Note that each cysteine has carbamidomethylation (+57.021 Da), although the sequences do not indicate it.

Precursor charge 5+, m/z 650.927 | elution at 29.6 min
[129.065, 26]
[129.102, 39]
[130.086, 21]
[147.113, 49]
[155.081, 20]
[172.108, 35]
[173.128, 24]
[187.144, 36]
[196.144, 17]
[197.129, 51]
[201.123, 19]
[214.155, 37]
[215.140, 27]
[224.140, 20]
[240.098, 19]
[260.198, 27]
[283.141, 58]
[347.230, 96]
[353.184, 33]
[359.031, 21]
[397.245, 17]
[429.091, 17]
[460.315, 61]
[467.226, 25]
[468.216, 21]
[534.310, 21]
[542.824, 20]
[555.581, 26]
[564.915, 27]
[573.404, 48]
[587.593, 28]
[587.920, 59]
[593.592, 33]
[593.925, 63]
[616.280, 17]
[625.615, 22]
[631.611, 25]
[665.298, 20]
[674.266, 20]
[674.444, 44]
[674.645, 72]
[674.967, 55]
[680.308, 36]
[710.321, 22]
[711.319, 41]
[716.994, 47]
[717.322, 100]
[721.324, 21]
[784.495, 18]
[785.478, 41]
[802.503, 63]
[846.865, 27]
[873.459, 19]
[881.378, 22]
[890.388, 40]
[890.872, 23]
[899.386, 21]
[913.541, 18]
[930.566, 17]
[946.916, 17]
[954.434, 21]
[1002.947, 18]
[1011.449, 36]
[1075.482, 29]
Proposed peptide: QLQDQDKDKEDDGGHSLEQPGQQTLISLK - 90%
PTMs: none | Calculated monoisotopic mass: 3249.5749 Da | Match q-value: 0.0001 | Species: Mus musculus
Ions assigned: 129.102 y1-H2O, 130.086 y1-NH3, 147.113 y1, 155.081 internal PG, 173.128 internal SL-CO, 187.144 internal TL-CO, 197.129 internal TL-H2O, 201.123 internal SL, 214.155 a2, 215.140 internal TL, 224.140 b2-H2O, 260.198 y2, 283.141 internal QPG, 347.230 y3, 353.184 b3-NH3, 460.315 y4, 467.226 b4-H2O, 468.216 b4-NH3, 534.310 y10-NH3++, 542.824 y10++, 573.404 y5, 674.444 y6, 680.308 b18+++, 710.321 b6-H2O, 784.495 y7-H2O, 785.478 y7-NH3, 802.503 y7, 846.865 b15-NH3++, 890.388 b16-NH3++, 913.541 y8-NH3, 930.566 y8, 946.916 b17-NH3++, 1011.449 b18-NH3++, 1075.482 b19-NH3++

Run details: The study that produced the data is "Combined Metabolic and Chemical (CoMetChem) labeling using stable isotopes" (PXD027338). The sample analysed here came from Mus musculus. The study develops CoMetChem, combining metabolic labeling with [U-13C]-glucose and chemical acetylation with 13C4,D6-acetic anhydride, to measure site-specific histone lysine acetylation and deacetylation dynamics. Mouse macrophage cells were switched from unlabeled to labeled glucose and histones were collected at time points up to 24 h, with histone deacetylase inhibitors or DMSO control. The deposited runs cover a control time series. Recorded for this sample: strain: RAW 264.7; material: histones from macrophage cell nuclei; extract: acid extraction, chemical acetylation with 13C4,D6-acetic anhydride, tryptic digest; method: nano-LC-MS/MS, Orbitrap, DDA with inclusion list. Digestion protease: trypsin. Fragmentation | HCD.